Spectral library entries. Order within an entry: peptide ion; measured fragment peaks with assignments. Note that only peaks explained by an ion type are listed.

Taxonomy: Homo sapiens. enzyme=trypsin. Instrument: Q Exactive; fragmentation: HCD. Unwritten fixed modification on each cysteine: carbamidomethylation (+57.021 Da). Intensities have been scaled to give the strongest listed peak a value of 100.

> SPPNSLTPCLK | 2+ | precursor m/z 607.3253
84.08|37[imm(K-NH3)] 86.10|100[imm(L/I)] 129.10|74[y(1)-H2O+] 130.09|19[y(1)-NH3+] 147.11|34[y(1)+] 157.10|86[a(2)+] 185.09|37[b(2)+] 515.28|16[y(9)++]
517.29|38[y(4)+] 563.81|39[y(10)++] 618.33|36[y(5)+] 731.41|15[y(6)+] 777.38|16[b(8)-NH3+] 932.49|14[y(8)+] 1029.55|50[y(9)+]
Confidence: confident

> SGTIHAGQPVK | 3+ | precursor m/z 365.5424
84.05|13[imm(Q-NH3)] 84.08|19[imm(K-NH3)] 86.10|100[imm(L/I)] 110.07|18[imm(H)] 117.07|12[a(2)+] 129.10|26[y(1)-H2O+] 130.09|15[y(1)-NH3+] 145.06|13[b(2)+]
147.11|39[y(1)+] 343.24|12[y(3)+] 368.71|22[y(7)++] 504.29|11[y(10)++] 528.31|6[y(5)+] 599.36|15[y(6)+] 736.41|9[y(7)+]
Confidence: confident